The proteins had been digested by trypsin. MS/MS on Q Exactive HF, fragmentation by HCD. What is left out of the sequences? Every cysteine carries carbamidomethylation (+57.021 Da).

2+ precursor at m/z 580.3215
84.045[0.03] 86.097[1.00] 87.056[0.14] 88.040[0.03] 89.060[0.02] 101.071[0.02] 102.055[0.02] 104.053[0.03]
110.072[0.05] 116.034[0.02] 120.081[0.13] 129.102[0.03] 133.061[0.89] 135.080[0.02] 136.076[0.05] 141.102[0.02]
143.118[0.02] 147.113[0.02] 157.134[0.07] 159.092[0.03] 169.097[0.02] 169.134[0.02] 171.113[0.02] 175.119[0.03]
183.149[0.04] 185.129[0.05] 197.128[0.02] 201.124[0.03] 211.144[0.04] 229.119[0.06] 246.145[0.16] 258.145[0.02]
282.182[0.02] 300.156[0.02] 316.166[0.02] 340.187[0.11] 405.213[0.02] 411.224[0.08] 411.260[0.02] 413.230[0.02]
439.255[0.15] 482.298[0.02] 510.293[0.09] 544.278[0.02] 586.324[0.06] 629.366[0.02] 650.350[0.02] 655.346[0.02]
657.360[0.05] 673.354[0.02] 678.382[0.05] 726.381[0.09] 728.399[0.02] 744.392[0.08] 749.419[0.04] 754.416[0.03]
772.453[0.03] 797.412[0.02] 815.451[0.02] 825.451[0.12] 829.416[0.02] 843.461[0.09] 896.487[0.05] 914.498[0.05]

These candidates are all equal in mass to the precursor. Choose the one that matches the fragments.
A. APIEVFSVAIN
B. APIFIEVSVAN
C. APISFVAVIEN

A: APIEVFSVAIN. Matches among the b and y ions: 12 for A, 3 for B and 3 for C.

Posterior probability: 99%
Peak labels:
| m/z | ion |
|---|---|
| 84.05 | imm E-18 |
| 86.10 | imm L/I |
| 87.06 | imm N |
| 102.06 | imm E |
| 116.03 | y1-17 |
| 120.08 | imm F |
| 133.06 | y1 |
| 141.10 | a2 |
| 143.12 | int. VA-28 |
| 157.13 | int. AI-28 |
| 169.10 | b2 |
| 171.11 | int. VA |
| 183.15 | int. PI-28 |
| 185.13 | int. AI |
| 211.14 | int. PI |
| 229.12 | y2-17 |
| 246.15 | y2 |
| 258.15 | int. SVA |
| 282.18 | b3 |
| 300.16 | y3-17 |
| 340.19 | int. PIE |
| 405.21 | int. FSVA |
| 411.22 | b4 |
| 439.26 | int. PIEV |
| 482.30 | a5 |
| 510.29 | b5 |
| 586.32 | int. PIEVF |
| 629.37 | a6 |
| 650.35 | y6 |
| 657.36 | b6 |
| 673.35 | int. PIEVFS |
| 726.38 | b7-18 |
| 744.39 | b7 |
| 749.42 | y7 |
| 825.45 | b8-18 |
| 843.46 | b8 |
| 896.49 | b9-18 |
| 914.50 | b9 |